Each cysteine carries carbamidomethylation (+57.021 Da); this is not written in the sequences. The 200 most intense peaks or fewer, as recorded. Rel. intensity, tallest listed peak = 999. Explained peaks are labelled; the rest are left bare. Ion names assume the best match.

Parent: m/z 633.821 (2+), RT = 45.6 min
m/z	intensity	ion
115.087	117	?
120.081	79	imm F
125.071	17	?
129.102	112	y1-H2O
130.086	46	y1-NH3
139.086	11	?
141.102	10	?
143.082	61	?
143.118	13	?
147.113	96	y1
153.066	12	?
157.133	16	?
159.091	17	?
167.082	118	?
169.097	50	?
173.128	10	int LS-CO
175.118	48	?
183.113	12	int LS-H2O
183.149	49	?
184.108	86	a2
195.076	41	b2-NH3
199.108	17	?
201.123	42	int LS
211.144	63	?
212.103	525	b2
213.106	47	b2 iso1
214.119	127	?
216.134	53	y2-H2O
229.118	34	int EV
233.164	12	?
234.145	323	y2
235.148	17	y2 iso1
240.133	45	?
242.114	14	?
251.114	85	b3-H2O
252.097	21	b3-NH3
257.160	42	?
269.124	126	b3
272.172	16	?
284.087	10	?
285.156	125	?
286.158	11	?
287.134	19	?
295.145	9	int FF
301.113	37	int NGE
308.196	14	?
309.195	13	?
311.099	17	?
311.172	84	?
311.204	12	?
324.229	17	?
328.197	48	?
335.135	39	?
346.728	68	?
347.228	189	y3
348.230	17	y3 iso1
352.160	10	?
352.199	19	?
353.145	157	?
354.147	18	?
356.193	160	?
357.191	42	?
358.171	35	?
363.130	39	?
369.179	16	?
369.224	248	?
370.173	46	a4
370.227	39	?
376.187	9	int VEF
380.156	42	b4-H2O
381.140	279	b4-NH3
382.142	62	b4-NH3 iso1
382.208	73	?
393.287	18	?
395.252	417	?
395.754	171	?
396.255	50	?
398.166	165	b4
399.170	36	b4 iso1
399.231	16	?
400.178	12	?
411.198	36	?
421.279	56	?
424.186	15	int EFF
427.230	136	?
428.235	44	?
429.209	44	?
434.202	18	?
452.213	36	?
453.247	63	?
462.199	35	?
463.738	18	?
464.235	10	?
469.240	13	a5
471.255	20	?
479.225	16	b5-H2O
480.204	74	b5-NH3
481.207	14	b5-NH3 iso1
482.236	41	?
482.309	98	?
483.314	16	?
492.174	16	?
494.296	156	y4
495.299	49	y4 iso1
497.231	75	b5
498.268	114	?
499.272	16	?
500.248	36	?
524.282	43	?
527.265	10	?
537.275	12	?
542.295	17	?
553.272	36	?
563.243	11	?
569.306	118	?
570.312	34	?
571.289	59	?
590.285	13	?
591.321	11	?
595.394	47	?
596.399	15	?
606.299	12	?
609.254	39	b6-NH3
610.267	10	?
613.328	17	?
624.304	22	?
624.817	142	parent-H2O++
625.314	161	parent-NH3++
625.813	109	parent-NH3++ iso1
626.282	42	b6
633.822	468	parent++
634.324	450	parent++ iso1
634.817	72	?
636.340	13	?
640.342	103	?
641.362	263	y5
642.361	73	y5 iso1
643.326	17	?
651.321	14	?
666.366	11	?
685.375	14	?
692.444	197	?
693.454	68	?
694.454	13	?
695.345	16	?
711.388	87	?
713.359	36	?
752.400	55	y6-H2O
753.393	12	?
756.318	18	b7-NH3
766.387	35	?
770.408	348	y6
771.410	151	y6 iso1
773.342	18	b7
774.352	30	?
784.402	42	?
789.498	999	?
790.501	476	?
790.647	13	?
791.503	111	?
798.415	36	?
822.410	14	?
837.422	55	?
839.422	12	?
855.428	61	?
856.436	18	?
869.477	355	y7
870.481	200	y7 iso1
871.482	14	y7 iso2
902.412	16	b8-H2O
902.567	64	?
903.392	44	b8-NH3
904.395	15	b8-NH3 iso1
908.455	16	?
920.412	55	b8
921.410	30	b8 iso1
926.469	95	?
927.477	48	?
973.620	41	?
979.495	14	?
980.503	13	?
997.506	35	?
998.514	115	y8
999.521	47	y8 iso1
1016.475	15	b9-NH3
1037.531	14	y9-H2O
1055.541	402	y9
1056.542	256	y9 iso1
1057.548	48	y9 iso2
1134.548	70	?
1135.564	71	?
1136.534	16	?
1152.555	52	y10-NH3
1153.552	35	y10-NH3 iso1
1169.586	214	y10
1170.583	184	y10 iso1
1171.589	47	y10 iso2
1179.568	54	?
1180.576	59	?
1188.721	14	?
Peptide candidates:
  PNGEVEFFLSK, 0.99
PTMs: none | Elemental formula: C59H87N13O18 | Cleavages seen: 10 of 10 | Stretches of unproven order: none

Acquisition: The specimen is from Homo sapiens. The technique used to fragment the peptides was HCD.